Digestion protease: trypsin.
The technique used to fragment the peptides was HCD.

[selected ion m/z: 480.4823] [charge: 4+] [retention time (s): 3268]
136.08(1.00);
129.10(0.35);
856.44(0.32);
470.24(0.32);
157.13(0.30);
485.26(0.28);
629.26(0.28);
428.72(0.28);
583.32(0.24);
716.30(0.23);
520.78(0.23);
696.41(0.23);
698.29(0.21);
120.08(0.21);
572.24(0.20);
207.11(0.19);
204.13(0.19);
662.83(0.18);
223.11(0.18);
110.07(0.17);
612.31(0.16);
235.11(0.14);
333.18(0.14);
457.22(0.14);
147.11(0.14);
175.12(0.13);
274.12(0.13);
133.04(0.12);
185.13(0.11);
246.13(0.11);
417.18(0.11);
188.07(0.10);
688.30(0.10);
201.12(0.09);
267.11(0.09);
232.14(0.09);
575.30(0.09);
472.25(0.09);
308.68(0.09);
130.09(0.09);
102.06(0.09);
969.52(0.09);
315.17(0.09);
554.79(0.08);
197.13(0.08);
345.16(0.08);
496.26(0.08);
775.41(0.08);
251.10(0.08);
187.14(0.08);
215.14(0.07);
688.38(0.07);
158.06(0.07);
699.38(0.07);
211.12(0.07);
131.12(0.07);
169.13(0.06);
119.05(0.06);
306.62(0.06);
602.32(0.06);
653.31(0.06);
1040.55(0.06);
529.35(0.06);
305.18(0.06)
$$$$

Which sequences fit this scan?
1. ARDNN(+0.98)GSYALC(+57.02)LLHEGK (confident)

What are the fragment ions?
* 147.11 = y1
* 204.13 = y2
* 333.18 = y3
* 470.24 = y4
* 583.32 = y5
* 696.41 = y6
* 856.44 = y7
* 428.72 = y7 2+
* 969.52 = y8
* 485.26 = y8 2+
* 1040.55 = y9
* 520.78 = y9 2+
* 602.32 = y10 2+
* 457.22 = b4
* 572.24 = b5
* 629.26 = b6
* 716.30 = b7
* 129.10 = y1-H2O
* 130.09 = y1-NH3
* 315.17 = y3-H2O
* 211.12 = b2-NH3
* 306.62 = b6-NH3 2+
* 698.29 = b7-H2O
* 688.30 = a7
* 157.13 = int. AL-CO
* 185.13 = int. AL
* 207.11 = int. YA-CO
* 223.11 = int. SY-CO
* 235.11 = int. YA
* 246.13 = int. LC(+57.02)-CO
* 251.10 = int. SY
* 267.11 = int. HE
* 274.12 = int. LC(+57.02)
* 345.16 = int. ALC(+57.02)
* 102.06 = immonium E
* 110.07 = immonium H
* 133.04 = immonium C(cam)
* 136.08 = immonium Y

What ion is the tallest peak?
The peak at m/z 136.08 belongs to immonium Y, i.e. the immonium ion of tyrosine.

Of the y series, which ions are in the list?
y1, y2, y3, y4, y5, y6, y7, y8, y9 and y10.

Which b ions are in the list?
b4, b5, b6 and b7.

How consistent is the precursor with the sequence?
m/z calculated: 480.4824. Resulting error: -0.1 ppm.